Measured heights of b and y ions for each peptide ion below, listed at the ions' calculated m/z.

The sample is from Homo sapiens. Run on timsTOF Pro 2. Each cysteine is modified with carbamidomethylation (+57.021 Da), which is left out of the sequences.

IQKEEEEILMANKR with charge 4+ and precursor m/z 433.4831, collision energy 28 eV
303.2139 / 49% [y2], 417.2568 / 52% [y3], 423.2549 / 61% [y7++], 488.2939 / 79% [y4], 552.2975 / 38% [y9++],
619.3344 / 87% [y5], 732.4185 / 100% [y6], 757.3727 / 32% [b6], 845.5026 / 70% [y7], 886.4153 / 37% [b7]

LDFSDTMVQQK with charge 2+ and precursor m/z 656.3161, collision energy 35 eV
229.1183 / 44% [b2], 275.1714 / 48% [y2], 376.1867 / 50% [b3], 403.2299 / 61% [y3], 463.2187 / 34% [b4],
502.2984 / 35% [y4], 578.2457 / 49% [b5], 633.3389 / 26% [y5], 679.2933 / 30% [b6], 734.3865 / 59% [y6],
810.3339 / 36% [b7], 849.4135 / 100% [y7], 936.4455 / 38% [y8], 1083.5139 / 34% [y9], 1198.5409 / 11% [y10]

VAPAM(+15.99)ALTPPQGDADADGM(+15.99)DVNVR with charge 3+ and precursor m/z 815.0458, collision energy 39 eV
339.2027 / 38% [b4], 486.2381 / 42% [b5], 557.2752 / 51% [b6], 602.3256 / 56% [y5], 670.3593 / 72% [b7],
749.3610 / 43% [y6], 771.4069 / 61% [b8], 806.3825 / 45% [y7], 836.8652 / 75% [y16++], 868.4597 / 4% [b9],
887.3890 / 100% [y17++], 921.4095 / 72% [y8], 992.4466 / 51% [y9], 1093.5710 / 57% [b11], 1350.5591 / 32% [y13]

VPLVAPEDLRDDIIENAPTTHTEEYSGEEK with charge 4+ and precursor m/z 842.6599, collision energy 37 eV
276.1554 / 95% [y2], 310.2125 / 83% [b3], 480.3181 / 69% [b5], 604.7570 / 81% [y10++], 712.3148 / 58% [y6],
754.3310 / 100% [y13++], 821.4404 / 54% [b8], 841.3574 / 24% [y7], 895.4702 / 28% [b16++], 1081.9899 / 62% [y19++]

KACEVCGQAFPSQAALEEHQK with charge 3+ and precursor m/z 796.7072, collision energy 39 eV
374.6595 / 71% [b6++], 412.2303 / 67% [y3], 467.1995 / 78% [b8++], 502.7180 / 100% [b9++], 541.2729 / 72% [y4],
588.2810 / 80% [b5], 619.3122 / 90% [y11++], 624.7786 / 93% [b11++], 670.3155 / 41% [y5], 692.8464 / 85% [y12++],
748.3116 / 50% [b6], 767.8425 / 59% [b14++], 783.3995 / 73% [y6], 792.3943 / 74% [y14++], 805.3331 / 54% [b7],
854.4366 / 88% [y7], 900.9203 / 37% [y16++], 925.4738 / 28% [y8], 933.3917 / 48% [b8], 1004.4288 / 87% [b9],
1053.5323 / 6% [y9], 1094.9911 / 94% [y19++], 1140.5643 / 20% [y10], 1151.4972 / 69% [b10], 1237.6172 / 27% [y11],
1335.5820 / 25% [b12], 1384.6855 / 20% [y12], 1463.6406 / 52% [b13]

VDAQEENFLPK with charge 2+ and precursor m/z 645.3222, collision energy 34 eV
286.1397 / 14% [b3], 414.1983 / 29% [b4], 543.2409 / 15% [b5], 747.4036 / 100% [y6], 876.4462 / 15% [y7],
1004.5048 / 20% [y8], 1075.5419 / 13% [y9]

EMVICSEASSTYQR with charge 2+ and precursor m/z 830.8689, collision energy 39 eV
303.1775 / 100% [y2], 360.1588 / 55% [b3], 466.2408 / 56% [y3], 567.2885 / 38% [y4], 633.2735 / 98% [b5],
741.3526 / 47% [y6], 812.3897 / 37% [y7], 920.3852 / 16% [b8], 941.4323 / 89% [y8], 1028.4644 / 34% [y9],
1188.4950 / 35% [y10]

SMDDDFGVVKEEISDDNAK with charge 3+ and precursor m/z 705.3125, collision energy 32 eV
219.0798 / 10% [b2], 332.1928 / 16% [y3], 334.1067 / 20% [b3], 381.6851 / 20% [y7++], 447.2198 / 21% [y4],
449.1337 / 15% [b4], 510.7276 / 17% [y9++], 562.2467 / 27% [y5], 564.1606 / 35% [b5], 574.7751 / 13% [y10++],
612.2661 / 15% [b11++], 624.3093 / 14% [y11++], 649.2787 / 37% [y6], 673.8436 / 19% [y12++], 676.7874 / 17% [b12++],
702.3542 / 44% [y13++], 711.2290 / 12% [b6], 733.3294 / 8% [b13++], 762.3628 / 22% [y7], 768.2505 / 18% [b7],
775.8885 / 45% [y14++], 833.4020 / 24% [y15++], 867.3189 / 7% [b8], 890.9154 / 43% [y16++], 891.4054 / 25% [y8],
891.8724 / 1% [b16++], 948.4289 / 100% [y17++], 948.8938 / 18% [b17++], 966.3873 / 8% [b9], 984.4124 / 13% [b18++],
1013.9492 / 17% [y18++], 1020.4480 / 12% [y9], 1148.5430 / 12% [y10], 1247.6113 / 6% [y11], 1352.5675 / 5% [b12],
1403.7013 / 11% [y13]

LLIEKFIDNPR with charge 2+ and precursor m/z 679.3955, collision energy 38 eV
227.1754 / 67% [b2], 340.2595 / 48% [b3], 386.2146 / 63% [y3], 469.3021 / 27% [b4], 501.2416 / 56% [y4],
597.3970 / 58% [b5], 614.3256 / 62% [y5], 744.4655 / 60% [b6], 761.3940 / 100% [y6], 889.4890 / 36% [y7],
1018.5316 / 34% [y8], 1131.6157 / 20% [y9]